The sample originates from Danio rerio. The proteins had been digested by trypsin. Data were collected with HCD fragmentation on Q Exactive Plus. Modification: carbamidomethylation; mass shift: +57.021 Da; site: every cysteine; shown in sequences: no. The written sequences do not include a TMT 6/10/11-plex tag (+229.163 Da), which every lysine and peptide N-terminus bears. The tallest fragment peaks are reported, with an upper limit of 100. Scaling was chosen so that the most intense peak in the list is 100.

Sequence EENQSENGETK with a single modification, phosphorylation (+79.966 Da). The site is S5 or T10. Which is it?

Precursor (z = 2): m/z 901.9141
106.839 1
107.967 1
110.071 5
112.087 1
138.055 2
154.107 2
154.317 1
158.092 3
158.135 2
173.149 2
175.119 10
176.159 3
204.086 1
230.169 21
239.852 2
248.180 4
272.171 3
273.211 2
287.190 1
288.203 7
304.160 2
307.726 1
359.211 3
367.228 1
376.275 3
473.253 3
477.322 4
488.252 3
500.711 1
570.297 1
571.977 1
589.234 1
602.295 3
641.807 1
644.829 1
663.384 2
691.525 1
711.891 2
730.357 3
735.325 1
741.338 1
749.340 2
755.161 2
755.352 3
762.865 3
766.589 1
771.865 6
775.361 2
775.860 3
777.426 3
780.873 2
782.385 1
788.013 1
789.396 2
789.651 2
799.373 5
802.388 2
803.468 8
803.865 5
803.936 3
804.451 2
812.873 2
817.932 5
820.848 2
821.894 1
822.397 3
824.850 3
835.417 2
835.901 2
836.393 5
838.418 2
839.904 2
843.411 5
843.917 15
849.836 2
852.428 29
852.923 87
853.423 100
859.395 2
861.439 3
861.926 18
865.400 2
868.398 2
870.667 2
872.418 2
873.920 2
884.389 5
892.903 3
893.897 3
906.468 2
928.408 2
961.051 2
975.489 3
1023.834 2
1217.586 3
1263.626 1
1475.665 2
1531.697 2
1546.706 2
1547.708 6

The modification sits at S5, so the peptide is EENQS[+79.9663]ENGETK. Compatible with y2+ at 477.322, y5+ at 777.426 and y6+ at 906.468: S5. Not compatible: T10.

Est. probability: 99%
Annotation: 230.169: tag ion | 359.211: b1+ | 376.275: y1+ | 477.322: y2+ | 488.252: b2+ | 602.295: b3+ | 663.384: y4+ | 730.357: b4+ | 777.426: y5+ | 799.373: b5-H3PO4+ | 852.923: precursor-H3PO4++ | 853.423: precursor-H3PO4++ isotope | 892.903: precursor-H2O++ | 906.468: y6+ | 975.489: y7-H3PO4+ | 1217.586: y9-H3PO4+